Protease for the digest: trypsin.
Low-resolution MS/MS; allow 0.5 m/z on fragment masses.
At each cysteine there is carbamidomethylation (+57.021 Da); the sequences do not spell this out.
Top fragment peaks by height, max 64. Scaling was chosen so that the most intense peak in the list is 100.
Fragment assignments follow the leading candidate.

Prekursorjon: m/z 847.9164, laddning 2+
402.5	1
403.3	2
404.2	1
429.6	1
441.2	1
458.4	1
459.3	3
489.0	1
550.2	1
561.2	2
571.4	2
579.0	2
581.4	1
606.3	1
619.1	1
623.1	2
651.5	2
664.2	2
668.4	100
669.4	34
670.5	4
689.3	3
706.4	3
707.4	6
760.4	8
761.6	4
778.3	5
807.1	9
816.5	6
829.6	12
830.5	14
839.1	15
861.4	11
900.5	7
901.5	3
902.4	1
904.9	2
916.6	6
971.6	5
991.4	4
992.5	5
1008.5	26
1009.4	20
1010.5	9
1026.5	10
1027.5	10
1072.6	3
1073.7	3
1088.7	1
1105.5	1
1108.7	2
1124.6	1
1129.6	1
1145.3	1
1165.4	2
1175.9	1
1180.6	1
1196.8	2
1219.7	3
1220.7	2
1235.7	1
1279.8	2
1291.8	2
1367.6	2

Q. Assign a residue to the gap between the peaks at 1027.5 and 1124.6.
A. The gap comes to 97.1. The residue that fits is proline (P), residue mass 97.1.

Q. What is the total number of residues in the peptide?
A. It has 15 residues.

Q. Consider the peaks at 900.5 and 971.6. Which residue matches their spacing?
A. The two peaks differ by 71.1; this matches alanine (A), residue mass 71.0.

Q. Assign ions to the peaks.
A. 403.3 y(3) +VER | 571.4 y(5) +PA | 668.4 y(6) +P | 900.5 y(8) +TM | 971.6 y(9) +A | 1072.6 y(10) +T | 1219.7 y(11) +F | 1027.5 b(9) | 1124.6 b(10) +P | 651.5 y(6)-NH3 | 459.3 b(4)-NH3 | 706.4 b(6)-H2O | 707.4 b(6)-NH3 | 778.3 b(7)-NH3 | 839.1 p-H2O++ | 669.4 y(6) isotope | 901.5 y(8) isotope | 1073.7 y(10) isotope | 1220.7 y(11) isotope

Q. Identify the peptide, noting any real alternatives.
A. {"QTVM[+15.9949]FTATMPPAVER": "99%"}

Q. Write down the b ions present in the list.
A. b9 and b10.

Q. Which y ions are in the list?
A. y3, y5, y6, y8, y9, y10 and y11.